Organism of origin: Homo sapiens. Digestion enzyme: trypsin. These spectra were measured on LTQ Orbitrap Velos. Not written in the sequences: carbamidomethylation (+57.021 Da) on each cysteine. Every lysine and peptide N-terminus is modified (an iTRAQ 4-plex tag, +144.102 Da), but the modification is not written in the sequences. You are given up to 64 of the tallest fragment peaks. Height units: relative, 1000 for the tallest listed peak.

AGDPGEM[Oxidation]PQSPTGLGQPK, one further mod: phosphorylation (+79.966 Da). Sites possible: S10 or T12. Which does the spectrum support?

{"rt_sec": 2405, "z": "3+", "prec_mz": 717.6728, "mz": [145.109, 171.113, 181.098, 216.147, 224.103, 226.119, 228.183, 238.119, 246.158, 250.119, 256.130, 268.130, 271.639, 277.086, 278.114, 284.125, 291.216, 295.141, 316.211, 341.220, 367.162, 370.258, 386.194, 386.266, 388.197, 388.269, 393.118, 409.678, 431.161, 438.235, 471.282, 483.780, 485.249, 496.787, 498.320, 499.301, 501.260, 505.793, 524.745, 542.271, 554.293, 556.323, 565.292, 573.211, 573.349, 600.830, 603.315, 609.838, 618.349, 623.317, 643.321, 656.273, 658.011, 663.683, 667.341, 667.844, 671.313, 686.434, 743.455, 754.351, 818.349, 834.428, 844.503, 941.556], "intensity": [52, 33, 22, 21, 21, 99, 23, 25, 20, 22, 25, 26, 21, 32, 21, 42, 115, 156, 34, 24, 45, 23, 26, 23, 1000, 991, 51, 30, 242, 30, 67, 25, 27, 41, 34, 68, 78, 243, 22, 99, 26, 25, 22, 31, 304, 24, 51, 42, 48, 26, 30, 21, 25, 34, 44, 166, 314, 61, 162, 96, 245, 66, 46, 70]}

A fit to y8++ at 471.282, y7 at 844.503 and y8 at 941.556 is obtained with S10 and not with T12. S10 carries the modification: AGDPGEM[Oxidation]PQS[Phospho]PTGLGQPK.

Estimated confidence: 0.99
Annotation: b3 388.197; y2 388.269; b6 671.313; y4 573.349; b7 818.349; y9-H3PO4++ 505.793; int(PGEM[Oxidation]) 431.161; y6 743.455; y1 291.216; b5 542.271; int(PQ) 226.119; b7-CH4SO 754.351; y8 941.556; y3-NH3 499.301; y8++ 471.282; y5 686.434; whole tag 145.109; int(PQS[Phospho]) 393.118; y11-H3PO4++ 618.349; y7 844.503; y11++ 667.341; int(PGE) 284.125; y3-H2O 498.320; int(GL) 171.113; int(EM[Oxidation]) 277.086; a6 643.321; b4 485.249; int(PTGLGQ) 554.293; int(PTG-H2O) 238.119; int(PTG) 256.130; y4-NH3 556.323; y2-H2O 370.258; int(PGEM[Oxidation]PQ) 656.273; b1 216.147